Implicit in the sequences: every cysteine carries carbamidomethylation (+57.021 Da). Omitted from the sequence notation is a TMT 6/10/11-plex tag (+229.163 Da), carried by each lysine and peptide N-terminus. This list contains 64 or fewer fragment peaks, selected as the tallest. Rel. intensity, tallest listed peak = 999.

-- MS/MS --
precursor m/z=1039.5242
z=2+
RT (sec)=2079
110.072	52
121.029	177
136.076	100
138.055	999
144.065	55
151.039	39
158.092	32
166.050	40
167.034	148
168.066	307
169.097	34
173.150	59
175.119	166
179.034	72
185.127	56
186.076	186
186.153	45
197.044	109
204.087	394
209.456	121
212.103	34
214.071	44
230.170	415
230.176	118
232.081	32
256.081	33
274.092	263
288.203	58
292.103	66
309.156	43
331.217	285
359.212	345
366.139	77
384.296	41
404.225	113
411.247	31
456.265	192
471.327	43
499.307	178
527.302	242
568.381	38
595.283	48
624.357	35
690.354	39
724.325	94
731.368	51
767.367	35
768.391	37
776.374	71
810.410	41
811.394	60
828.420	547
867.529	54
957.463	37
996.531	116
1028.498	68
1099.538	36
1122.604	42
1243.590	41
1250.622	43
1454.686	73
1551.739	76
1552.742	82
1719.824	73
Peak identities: 158.092: y1-NH3; 175.119: y1; 230.170: tag ion; 309.156: PPN internal; 331.217: a1; 359.212: b1; 404.225: y4; 456.265: b2; 499.307: a3; 527.302: b3; 624.357: b4; 731.368: y7; 767.367: y16-H2O^2; 776.374: y16^2; 810.410: y8-H2O; 811.394: y8-NH3; 828.420: y8; 957.463: y9; 1028.498: y10; 1099.538: y11; 1243.590: y13; 1250.622: b11; 1454.686: y15; 1551.739: y16; 1552.742: y16 13C; 1719.824: y18
Putative peptide: EPAPPNGSAAEPPTEAASR
Estimated probability: 0.99
Could also be: none close
Mods: only the fixed ones | Chemical formula: C85[13C]4H141N24[15N]O32 | Monoisotopic mass: 2077.0279 Da | Mass error: +2.9 ppm | Matched intensity: 44% | Cleavages seen: 12 of 18 | From protein: Paralemmin-1 (PALM, O75781) | Taxon: Homo sapiens | Precursor neutral mass: 2077.034 Da | Order not fixed by the main ion series: P5-N6, G7-S8, P13-E15, A16-S18

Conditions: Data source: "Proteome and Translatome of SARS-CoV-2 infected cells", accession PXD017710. The sample was prepared from Homo sapiens. Conditions of this sample: run type: fraction series; material: cells; fraction: 1. Proteolytic enzyme: trypsin. Which instrument and fragmentation? Q Exactive HF and HCD.